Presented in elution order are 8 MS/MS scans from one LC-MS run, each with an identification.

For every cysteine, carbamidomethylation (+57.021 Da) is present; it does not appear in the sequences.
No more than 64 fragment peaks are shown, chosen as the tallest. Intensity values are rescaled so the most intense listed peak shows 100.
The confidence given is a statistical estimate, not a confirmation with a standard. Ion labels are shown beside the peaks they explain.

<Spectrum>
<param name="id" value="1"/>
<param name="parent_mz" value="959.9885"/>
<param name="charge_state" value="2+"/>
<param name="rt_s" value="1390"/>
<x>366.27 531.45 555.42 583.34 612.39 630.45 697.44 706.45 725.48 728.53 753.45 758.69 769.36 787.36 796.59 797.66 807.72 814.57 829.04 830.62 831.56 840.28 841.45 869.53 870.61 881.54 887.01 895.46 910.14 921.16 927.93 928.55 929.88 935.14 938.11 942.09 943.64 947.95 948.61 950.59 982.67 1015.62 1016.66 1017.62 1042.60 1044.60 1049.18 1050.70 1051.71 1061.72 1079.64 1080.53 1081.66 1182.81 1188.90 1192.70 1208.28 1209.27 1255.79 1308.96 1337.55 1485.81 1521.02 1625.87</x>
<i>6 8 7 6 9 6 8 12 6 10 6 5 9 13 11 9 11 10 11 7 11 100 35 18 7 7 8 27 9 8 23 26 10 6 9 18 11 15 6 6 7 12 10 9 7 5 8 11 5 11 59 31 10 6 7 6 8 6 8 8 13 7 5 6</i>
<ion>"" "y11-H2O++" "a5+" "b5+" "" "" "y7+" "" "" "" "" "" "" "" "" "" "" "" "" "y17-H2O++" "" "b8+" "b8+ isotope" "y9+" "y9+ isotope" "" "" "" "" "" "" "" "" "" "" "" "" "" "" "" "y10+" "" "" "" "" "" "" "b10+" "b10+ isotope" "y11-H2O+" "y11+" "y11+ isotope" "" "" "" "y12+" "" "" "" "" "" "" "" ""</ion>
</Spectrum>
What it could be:
#1 IQHGFSGIPITATGTM(ox)GSK, probability 90%

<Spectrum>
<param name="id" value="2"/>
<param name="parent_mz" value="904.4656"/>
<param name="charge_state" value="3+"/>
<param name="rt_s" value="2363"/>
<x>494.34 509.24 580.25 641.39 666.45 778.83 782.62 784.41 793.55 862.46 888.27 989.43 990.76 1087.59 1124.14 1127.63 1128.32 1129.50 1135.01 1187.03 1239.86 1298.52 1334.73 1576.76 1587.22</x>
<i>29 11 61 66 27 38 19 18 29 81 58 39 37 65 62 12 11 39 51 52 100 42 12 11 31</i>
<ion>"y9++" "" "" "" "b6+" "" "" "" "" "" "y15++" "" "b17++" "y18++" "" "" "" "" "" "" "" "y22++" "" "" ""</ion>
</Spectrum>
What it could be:
#1 DASTYKRDTCFTMFIAALFIIAR, probability 90%

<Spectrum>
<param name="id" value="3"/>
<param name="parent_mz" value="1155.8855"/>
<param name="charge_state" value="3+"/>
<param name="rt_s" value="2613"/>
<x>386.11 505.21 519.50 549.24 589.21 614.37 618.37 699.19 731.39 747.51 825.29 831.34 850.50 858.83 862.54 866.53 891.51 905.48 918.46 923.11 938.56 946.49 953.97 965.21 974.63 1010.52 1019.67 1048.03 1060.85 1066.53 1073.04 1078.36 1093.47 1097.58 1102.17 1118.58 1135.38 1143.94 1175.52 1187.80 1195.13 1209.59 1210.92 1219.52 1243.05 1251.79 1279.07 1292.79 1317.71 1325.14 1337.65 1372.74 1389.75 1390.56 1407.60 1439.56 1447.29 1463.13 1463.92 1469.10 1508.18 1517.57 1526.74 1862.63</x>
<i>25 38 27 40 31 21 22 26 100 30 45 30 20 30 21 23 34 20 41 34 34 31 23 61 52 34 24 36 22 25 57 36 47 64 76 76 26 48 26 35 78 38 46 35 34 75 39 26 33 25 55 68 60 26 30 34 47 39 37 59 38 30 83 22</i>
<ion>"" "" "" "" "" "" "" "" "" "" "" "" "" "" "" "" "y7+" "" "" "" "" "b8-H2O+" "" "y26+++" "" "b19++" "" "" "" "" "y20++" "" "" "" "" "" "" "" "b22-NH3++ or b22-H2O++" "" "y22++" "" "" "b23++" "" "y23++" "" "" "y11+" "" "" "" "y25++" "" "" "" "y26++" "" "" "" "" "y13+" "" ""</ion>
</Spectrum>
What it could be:
#1 YGSHKDLYILMSHTSGSAAEAFAHTMQDLQR, probability 90%

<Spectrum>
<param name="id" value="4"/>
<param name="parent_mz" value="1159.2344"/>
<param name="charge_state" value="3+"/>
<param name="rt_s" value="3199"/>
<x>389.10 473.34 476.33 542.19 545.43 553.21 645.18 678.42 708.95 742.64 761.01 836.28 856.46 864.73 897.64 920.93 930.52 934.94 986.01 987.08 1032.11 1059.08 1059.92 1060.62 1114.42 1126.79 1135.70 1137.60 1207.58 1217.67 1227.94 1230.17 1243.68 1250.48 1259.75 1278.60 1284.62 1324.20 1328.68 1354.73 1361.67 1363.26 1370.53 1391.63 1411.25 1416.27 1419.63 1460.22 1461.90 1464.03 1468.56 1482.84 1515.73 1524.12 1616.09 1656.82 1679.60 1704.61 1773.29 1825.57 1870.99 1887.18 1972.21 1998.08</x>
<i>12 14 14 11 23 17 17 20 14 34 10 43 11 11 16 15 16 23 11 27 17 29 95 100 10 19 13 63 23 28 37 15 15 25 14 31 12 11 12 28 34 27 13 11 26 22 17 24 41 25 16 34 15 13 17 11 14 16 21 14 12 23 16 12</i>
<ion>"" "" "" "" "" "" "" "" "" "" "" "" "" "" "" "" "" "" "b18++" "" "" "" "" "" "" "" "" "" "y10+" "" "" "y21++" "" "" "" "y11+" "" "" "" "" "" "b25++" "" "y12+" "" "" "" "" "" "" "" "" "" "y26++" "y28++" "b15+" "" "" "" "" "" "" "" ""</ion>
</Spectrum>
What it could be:
#1 SASLAQVNDMLREQLDQANLANQTLSEDICK, probability 90%

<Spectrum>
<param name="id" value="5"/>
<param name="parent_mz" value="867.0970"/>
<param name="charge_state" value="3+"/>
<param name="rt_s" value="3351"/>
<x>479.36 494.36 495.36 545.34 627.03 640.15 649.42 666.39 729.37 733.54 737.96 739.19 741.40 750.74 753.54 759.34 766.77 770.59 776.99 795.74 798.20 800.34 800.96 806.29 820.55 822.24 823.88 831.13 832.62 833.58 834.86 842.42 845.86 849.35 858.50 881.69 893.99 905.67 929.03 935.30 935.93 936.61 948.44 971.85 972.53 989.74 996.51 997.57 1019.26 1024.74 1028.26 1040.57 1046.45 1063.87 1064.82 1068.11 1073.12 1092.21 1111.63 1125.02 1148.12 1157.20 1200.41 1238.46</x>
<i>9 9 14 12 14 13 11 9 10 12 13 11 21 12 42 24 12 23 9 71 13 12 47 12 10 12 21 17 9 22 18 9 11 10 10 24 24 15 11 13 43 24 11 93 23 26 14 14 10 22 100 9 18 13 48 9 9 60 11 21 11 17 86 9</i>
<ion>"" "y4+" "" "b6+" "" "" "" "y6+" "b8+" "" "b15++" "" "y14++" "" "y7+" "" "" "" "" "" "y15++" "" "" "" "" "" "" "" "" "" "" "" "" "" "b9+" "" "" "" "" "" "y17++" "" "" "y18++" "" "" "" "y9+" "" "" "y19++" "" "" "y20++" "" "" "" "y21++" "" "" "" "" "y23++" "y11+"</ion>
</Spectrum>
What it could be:
#1 VTSEGALAEM(ox)LGADLQMLSGDPHLK, probability 95%

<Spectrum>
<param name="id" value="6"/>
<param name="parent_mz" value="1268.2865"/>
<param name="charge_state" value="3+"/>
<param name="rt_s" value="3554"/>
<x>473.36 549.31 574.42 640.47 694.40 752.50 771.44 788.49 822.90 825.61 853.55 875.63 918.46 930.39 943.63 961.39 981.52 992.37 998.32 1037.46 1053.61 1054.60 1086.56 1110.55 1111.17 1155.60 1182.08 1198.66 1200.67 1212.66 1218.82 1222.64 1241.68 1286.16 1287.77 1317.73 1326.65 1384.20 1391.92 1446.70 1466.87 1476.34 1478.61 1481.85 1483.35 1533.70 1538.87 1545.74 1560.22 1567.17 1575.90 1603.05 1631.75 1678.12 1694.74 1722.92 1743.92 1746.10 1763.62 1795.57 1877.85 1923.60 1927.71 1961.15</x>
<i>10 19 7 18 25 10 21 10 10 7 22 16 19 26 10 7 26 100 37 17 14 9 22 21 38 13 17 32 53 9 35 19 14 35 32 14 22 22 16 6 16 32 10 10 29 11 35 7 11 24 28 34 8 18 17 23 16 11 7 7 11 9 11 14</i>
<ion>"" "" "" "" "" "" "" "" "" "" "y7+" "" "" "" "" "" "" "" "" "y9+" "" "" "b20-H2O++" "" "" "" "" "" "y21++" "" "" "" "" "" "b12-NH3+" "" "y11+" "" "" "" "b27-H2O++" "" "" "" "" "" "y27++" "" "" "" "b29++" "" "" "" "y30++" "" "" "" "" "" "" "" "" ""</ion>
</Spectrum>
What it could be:
#1 VTTIVVNIYEDGVRGCDALNSSLECLAAEYPM(ox)VK, probability 90%

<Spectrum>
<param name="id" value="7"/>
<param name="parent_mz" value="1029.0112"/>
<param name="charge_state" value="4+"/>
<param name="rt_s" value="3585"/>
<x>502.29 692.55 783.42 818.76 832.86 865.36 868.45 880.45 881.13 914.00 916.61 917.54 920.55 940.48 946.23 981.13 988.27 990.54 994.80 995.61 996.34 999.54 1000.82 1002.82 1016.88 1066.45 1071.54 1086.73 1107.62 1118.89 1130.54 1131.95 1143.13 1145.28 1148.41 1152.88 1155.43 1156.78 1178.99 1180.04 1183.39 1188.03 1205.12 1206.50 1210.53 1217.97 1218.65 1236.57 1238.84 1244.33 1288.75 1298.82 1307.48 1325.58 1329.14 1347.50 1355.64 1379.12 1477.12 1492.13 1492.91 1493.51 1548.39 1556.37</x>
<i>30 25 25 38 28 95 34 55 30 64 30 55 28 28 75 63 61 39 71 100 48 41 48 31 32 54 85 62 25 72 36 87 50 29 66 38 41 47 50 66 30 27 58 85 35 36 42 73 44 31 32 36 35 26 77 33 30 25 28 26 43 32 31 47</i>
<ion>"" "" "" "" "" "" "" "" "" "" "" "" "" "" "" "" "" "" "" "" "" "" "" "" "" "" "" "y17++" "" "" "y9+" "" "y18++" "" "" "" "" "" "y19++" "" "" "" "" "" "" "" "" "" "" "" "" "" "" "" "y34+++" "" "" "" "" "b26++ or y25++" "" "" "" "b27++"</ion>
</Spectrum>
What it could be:
#1 KFDLGQDVIDFTGHALALYRTDDYLDQPCLETINR, probability 90%

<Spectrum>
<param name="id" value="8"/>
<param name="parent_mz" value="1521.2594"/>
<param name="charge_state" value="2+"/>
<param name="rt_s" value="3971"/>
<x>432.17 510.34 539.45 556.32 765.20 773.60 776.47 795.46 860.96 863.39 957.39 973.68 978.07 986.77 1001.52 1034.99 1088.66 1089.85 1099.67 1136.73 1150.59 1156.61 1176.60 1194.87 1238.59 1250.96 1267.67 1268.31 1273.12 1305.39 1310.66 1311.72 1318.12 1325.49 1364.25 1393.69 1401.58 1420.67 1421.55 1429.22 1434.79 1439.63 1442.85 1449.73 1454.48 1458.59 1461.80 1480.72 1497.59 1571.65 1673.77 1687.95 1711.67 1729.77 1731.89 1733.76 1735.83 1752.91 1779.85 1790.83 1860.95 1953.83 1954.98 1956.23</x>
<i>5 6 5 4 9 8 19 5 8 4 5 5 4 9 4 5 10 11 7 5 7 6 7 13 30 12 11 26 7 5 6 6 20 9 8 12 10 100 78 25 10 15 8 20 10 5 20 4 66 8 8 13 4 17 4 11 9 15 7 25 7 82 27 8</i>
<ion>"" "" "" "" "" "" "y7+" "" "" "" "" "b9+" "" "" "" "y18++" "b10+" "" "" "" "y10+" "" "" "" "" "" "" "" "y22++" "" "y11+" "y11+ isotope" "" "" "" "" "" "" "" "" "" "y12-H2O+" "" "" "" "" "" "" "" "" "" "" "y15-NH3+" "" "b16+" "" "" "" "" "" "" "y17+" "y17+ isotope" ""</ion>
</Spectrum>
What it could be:
#1 AQAILAEYLDPQGTLFCNFLDQGMVAR, probability 90%

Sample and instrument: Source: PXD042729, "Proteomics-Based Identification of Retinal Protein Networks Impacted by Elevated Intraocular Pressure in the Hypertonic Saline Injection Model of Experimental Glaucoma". In terms of species, the sample is from Rattus norvegicus. Experimental condition: strain: Brown Norway; material: retina. The digest was prepared with trypsin. Note that the instrument was LTQ Orbitrap Velos. MS2 resolution: low (0.5 m/z tolerance).